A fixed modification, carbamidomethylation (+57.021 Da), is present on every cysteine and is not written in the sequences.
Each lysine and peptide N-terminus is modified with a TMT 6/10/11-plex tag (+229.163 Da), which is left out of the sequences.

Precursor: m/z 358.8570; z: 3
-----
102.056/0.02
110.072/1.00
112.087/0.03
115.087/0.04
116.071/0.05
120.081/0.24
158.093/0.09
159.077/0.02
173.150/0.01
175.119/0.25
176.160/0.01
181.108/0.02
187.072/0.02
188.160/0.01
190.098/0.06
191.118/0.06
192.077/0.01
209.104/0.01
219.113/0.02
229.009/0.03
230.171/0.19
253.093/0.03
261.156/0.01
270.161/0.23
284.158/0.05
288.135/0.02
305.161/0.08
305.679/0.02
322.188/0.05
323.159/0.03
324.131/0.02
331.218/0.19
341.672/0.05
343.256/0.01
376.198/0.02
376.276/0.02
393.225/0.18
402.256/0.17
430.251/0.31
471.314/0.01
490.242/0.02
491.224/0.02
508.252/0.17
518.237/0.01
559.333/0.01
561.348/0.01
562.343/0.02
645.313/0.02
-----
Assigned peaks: 175.119: y1 +R, 322.188: y2 +F, 393.225: y3 +A, 508.252: y4 +D, 645.313: y5 +H, 323.159: y5 2+, 430.251: b2 +EA, 284.158: b3 2+ +H, 341.672: b4 2+ +D, 158.093: y1-NH3, 305.161: y2-NH3, 376.198: y3-NH3, 490.242: y4-H2O, 491.224: y4-NH3, 331.218: a1, 402.256: a2, 159.077: internal-DA-CO, 181.108: internal-AH-CO, 187.072: internal-DA, 191.118: internal-AF-CO, 209.104: internal-AH, 219.113: internal-AF, 253.093: internal-HD, 324.131: internal-AHD, 102.056: immonium E, 110.072: immonium H, 112.087: immonium R-NH3, 120.081: immonium F, 230.171: cleaved tag
Interpretation: EAHDAFR
Estimated confidence: confident, 99%
Modifications: only the fixed ones | Chemical formula: C44[13C]4H72N13[15N]O14 | Precursor error: +3.2 ppm | Explained intensity: 85% | Bond coverage: 5 of 6 | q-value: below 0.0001 | Protein: Spectrin alpha chain, non-erythrocytic 1 (Sptan1, P16546) | Location: 2131-2137 | Species: Mus musculus | Measured neutral mass: 1073.549 Da | Residues whose order the peaks leave open: E1-A2

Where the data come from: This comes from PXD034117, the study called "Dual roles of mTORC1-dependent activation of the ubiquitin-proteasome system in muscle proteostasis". Origin (species): Mus musculus. Experimental condition: material: skeletal muscle. The proteins had been digested by trypsin. Acquired on Q Exactive HF.